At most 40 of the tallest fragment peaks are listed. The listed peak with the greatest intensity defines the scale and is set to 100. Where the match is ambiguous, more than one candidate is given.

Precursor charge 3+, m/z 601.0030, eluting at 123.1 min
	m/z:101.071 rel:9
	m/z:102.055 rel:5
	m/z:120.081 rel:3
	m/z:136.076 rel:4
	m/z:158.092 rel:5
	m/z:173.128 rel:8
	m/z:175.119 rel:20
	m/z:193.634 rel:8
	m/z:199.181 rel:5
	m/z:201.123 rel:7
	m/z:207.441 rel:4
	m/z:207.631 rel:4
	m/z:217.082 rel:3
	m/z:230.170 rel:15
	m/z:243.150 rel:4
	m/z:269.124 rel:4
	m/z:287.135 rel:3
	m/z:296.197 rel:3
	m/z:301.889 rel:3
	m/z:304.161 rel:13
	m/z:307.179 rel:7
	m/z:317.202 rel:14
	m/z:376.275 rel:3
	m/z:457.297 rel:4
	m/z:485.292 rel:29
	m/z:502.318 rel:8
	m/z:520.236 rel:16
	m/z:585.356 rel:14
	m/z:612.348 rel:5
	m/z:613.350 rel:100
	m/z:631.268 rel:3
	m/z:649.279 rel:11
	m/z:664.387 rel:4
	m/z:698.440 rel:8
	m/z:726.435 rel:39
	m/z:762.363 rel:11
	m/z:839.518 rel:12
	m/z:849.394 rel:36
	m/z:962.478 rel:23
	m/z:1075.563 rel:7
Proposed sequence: (tmt)-SPAQILISLESEER (confidence 99%)
Elemental formula: C75[13C]4H134N19[15N]O27
Theoretical neutral mass: 1799.9832 Da
Precursor error: +2.2 ppm
Share of listed intensity explained: 86%
Bonds covered: 11 of 13
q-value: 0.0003
Protein match: Dystrophin (Dmd, P11531)
Residues: 3483-3496
Neutral mass: 1799.987 Da
Peak labels: 101.071 = Imm-Q; 102.055 = Imm-E; 158.092 = y1-NH3; 173.128 = internal IS-CO; 175.119 = y1; 201.123 = internal IS; 217.082 = internal ES; 230.170 = tag ion; 287.135 = y2-NH3; 304.161 = y2; 317.202 = b1; 457.297 = a3; 485.292 = b3; 520.236 = y4; 585.356 = a4; 613.350 = b4; 631.268 = y5-H2O; 649.279 = y5; 698.440 = a5; 726.435 = b5; 762.363 = y6; 839.518 = b6; 849.394 = y7; 962.478 = y8; 1075.563 = y9

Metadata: The sample under study is from Mus musculus. Experimental condition: material: heart; mixed conditions: sexes and strains or genotypes in one TMT set; fraction: 3. Enzyme used for proteolysis: trypsin. Fragment spectra were generated by HCD and measured on Q Exactive HF.